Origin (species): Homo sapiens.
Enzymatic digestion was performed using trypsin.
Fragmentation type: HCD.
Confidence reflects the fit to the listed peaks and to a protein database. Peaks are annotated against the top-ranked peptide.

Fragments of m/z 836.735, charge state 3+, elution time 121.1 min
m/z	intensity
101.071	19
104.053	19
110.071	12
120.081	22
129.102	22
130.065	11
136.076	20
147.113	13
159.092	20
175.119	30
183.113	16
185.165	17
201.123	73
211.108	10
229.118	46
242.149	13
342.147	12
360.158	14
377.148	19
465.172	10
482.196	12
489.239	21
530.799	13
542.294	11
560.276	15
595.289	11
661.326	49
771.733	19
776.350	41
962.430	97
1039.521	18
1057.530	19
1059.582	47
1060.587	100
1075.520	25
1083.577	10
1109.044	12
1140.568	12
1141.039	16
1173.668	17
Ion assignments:
y1 +R: 175.119
y4 +GQE: 489.239
y5 +A: 560.276
y6 +T: 661.326
y7 +D: 776.350
y8 +W: 962.430
y9 +I: 1075.520
b2 +EV: 229.118
b3 +M: 360.158
b9: 1057.530
b2-H2O: 211.108
b3-H2O: 342.147
b9-H2O: 1039.521
b10-H2O: 1140.568
a2: 201.123
int(QI): 242.149
int(TM[+15.9949]Q): 377.148
imm(Q): 101.071
imm(M): 104.053
imm(W): 159.092
Proposed sequence: EVMVDDRLVTM[+15.9949]QIWDTAGQER (firm, 99%)
Mods: oxidation on M11 | Chemical formula: C105H170N30O37S2 | Theoretical neutral mass: 2507.1785 Da | From protein: Ras-related protein Rab-7a (RAB7A, P51149) | Precursor neutral mass: 2507.183 Da | Stretches of unproven order: E1-V2, V4-V9, T10-Q12, G18-E20